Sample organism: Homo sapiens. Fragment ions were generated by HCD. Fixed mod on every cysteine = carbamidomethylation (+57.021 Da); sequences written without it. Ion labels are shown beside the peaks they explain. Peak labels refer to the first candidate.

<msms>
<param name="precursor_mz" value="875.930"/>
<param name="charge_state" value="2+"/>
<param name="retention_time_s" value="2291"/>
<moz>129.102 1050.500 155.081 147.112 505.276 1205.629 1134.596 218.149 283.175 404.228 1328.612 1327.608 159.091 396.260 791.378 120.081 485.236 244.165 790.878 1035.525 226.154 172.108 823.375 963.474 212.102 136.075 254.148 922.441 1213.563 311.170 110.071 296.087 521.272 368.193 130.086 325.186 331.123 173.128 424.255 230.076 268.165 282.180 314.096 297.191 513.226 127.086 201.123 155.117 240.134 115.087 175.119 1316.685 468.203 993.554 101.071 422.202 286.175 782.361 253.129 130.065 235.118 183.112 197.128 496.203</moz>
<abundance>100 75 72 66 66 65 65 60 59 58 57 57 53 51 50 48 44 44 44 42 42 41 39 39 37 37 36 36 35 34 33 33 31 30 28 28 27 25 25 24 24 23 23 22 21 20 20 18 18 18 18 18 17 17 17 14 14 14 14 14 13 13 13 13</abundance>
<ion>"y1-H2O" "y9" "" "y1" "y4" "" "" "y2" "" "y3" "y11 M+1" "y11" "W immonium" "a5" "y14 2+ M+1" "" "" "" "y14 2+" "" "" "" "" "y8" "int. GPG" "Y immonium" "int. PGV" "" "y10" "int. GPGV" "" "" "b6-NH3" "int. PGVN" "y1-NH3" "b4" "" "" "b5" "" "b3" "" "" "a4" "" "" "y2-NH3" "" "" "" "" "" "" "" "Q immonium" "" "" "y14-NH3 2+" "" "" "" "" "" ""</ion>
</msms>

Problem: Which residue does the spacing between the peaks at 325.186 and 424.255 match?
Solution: Gap 99.069: valine (V), residue mass 99.068.

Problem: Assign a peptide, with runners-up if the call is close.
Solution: LGPGVNYSGCQITWAK [99%]

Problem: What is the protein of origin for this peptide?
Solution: Signal transducer and activator of transcription 3 (STAT3, P40763), residues 533 to 548.

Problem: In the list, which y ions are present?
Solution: y1, y2, y3, y4, y8, y9, y10, y11 and y14.